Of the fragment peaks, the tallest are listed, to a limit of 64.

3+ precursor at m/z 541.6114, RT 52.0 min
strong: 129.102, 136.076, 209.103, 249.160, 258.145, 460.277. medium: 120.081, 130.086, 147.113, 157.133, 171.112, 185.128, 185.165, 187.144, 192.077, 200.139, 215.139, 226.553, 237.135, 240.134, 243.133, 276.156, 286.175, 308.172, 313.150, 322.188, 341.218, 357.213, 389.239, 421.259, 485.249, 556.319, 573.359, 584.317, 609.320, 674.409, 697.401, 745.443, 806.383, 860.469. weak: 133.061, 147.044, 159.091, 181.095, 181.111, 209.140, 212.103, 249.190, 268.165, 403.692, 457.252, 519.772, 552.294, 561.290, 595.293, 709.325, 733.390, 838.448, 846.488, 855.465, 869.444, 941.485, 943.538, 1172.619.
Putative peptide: M[Oxidation]KLIESVPNFSEGR
How sure: 60%
Neutral mass: 1621.812 Da
Interpreted peaks: imm. F at 120.081, y3 2+ at 181.095, y7 2+ at 403.692, y5 at 595.293, y6 at 709.325, y7 at 806.383

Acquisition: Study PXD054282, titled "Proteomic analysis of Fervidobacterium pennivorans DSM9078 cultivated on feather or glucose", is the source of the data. The material is from Fervidobacterium pennivorans DSM 9078. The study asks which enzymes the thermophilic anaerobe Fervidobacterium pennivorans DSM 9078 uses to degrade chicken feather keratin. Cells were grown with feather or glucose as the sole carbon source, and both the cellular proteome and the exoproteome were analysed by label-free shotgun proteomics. Sample conditions: strain: DSM 9078; genome: CP003260. The enzyme used for digestion was trypsin. The instrument was Orbitrap Exploris 480.